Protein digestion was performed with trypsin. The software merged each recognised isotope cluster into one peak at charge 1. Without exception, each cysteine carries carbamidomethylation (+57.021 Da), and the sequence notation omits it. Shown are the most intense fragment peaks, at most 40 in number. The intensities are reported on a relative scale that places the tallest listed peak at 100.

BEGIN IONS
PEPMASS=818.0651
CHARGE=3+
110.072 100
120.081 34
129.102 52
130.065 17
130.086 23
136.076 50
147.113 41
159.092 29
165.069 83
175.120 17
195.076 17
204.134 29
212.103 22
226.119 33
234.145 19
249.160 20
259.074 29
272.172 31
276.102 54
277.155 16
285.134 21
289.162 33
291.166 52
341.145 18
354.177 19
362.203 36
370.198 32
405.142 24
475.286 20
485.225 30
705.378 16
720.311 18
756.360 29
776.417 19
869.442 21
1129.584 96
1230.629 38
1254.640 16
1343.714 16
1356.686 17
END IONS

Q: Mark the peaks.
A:
m/z 110.072: Imm-H
m/z 120.081: Imm-F
m/z 129.102: y(1)-H2O
m/z 130.086: y(1)-NH3
m/z 136.076: Imm-Y
m/z 147.113: y(1)
m/z 204.134: y(2)
m/z 212.103: b(2)-CH4SO
m/z 226.119: int. PQ
m/z 259.074: b(2)-NH3
m/z 276.102: b(2)
m/z 285.134: int. FH
m/z 291.166: y(3)
m/z 341.145: b(3)-CH4SO
m/z 354.177: int. PQQ
m/z 362.203: y(4)
m/z 405.142: b(3)
m/z 475.286: y(5)
m/z 705.378: y(7)
m/z 776.417: y(8)
m/z 1129.584: y(11)
m/z 1230.629: y(12)
m/z 1343.714: y(13)

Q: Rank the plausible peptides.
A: M(ox)QEGTYVFHLTPQQATEIASGK (secure)

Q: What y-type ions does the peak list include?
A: y1, y2, y3, y4, y5, y7, y8, y11, y12 and y13.

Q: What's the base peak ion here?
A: What appears at m/z 110.072 is Imm-H, namely the immonium ion of histidine.